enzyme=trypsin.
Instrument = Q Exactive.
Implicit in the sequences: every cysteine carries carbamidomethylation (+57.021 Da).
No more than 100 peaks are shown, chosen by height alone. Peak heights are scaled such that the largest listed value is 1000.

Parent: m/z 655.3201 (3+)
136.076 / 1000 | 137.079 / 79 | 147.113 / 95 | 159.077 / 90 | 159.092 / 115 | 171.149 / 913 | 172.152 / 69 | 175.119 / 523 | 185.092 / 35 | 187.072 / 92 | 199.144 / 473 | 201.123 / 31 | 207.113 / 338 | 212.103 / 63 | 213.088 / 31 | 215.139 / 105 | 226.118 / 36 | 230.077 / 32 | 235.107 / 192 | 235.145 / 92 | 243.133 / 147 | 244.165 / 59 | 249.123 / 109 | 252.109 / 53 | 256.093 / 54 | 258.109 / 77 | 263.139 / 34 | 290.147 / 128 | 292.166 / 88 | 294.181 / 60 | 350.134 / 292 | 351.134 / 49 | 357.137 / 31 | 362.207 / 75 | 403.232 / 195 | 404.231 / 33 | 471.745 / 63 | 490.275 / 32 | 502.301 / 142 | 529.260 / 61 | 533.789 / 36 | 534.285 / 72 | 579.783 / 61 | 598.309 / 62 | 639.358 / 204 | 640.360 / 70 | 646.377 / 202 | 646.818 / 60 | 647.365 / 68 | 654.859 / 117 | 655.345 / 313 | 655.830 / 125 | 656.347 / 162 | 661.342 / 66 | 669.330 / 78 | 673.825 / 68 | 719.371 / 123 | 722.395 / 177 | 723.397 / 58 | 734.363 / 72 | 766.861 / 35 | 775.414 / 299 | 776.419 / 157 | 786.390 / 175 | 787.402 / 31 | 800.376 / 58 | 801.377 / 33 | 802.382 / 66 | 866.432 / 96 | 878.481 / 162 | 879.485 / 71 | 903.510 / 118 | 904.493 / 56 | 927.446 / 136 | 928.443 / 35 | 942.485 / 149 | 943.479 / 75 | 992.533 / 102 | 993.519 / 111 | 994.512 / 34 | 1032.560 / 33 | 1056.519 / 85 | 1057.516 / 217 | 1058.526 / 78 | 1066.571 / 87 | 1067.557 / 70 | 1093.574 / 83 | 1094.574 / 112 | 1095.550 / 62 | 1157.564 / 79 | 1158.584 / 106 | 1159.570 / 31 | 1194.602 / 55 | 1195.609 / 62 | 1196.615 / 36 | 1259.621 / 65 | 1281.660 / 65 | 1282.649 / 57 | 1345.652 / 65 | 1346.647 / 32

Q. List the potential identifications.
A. VVYADASTTNGVM(ox)HVIDR [firm, 99%]

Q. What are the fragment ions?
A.
175.12  y1
290.15  y2
403.23  y3
502.30  y4
639.36  y5
786.39  y6
942.49  y8
471.75  y8^2+
1056.52  y9
1157.56  y10
1345.65  y12
199.14  b2
362.21  b3
722.40  y6-CH4SO
878.48  y8-CH4SO
992.53  y9-CH4SO
1093.57  y10-CH4SO
1281.66  y12-CH4SO
171.15  a2
159.08  internal-AS
187.07  internal-AD
207.11  internal-YA-CO
235.11  internal-YA
235.15  internal-VY-CO
258.11  internal-ADA
263.14  internal-VY
350.13  internal-YAD
136.08  immonium Y
137.08  immonium Y M+1
172.15  a2 M+1
351.13  internal-YAD M+1
404.23  y3 M+1
640.36  y5 M+1
723.40  y6-CH4SO M+1
879.49  y8-CH4SO M+1
1094.57  y10-CH4SO M+1
1346.65  y12 M+1

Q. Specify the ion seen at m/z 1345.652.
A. The peak at m/z 1345.652 is y12: the last 12 residues (STTNGVMHVIDR), charge 1+.

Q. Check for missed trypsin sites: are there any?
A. There are none.

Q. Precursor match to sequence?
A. -4.3 ppm, based on a calculated m/z of 655.3229.